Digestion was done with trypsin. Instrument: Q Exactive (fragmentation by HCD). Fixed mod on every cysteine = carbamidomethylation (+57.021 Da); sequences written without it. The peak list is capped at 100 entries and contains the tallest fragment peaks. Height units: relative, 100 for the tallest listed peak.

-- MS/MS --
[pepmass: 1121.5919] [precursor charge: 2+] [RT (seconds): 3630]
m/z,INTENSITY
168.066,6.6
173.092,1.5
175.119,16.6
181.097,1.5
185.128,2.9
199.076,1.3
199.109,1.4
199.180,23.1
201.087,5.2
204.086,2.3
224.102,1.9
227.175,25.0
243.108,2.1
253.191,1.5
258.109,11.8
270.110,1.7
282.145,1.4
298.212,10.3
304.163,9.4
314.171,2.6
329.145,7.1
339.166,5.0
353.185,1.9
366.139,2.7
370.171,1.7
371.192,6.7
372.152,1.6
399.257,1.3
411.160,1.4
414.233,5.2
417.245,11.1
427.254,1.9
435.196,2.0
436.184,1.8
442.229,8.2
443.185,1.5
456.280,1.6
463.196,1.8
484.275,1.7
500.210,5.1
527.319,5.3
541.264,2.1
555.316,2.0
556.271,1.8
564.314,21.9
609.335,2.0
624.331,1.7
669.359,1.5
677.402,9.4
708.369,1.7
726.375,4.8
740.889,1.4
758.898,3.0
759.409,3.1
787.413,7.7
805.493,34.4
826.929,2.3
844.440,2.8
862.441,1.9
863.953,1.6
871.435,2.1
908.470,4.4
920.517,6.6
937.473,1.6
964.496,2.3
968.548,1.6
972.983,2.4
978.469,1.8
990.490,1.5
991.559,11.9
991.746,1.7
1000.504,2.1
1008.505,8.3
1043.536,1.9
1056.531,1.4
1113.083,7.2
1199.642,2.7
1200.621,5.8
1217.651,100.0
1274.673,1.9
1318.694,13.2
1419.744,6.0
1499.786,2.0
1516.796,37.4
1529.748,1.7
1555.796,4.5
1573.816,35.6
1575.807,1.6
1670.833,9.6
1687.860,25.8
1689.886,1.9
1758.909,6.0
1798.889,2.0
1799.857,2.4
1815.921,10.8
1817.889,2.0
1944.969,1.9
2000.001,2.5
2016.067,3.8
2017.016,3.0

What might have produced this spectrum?
IIAEGANGPTTPEADKIFLER, confident, 99%

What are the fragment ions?
y1 175.119
y2 304.163
y3 417.245
y4 564.314
y5 677.402
y6 805.493
y7 920.517
y8 991.559
y10 1217.651
y10++ 609.335
y11 1318.694
y12 1419.744
y13 1516.796
y13++ 758.898
y14 1573.816
y14++ 787.413
y15 1687.860
y15++ 844.440
y16 1758.909
y17 1815.921
y17++ 908.470
y18 1944.969
y18++ 972.983
y19++ 1008.505
b2 227.175
b3 298.212
b4 427.254
b5 484.275
b6 555.316
b7 669.359
b8 726.375
y10-H2O 1199.642
y10-NH3 1200.621
y13-NH3 1499.786
y14-H2O 1555.796
y15-NH3 1670.833
y16-NH3++ 871.435
y17-NH3 1798.889
y20-NH3++ 1056.531
b8-H2O 708.369
a2 199.180
a4 399.257
a5 456.280
a6 527.319
precursor-NH3++ 1113.083
int(AE-CO) 173.092
int(PT-H2O) 181.097
int(IA) 185.128
int(PT) 199.109
int(AE) 201.087
int(GAN) 243.108
int(AEG) 258.109
int(IAE) 314.171
int(AEGA) 329.145
int(NGPT) 370.171
int(IAEG) 371.192
int(EGAN) 372.152
int(PEADK) 541.264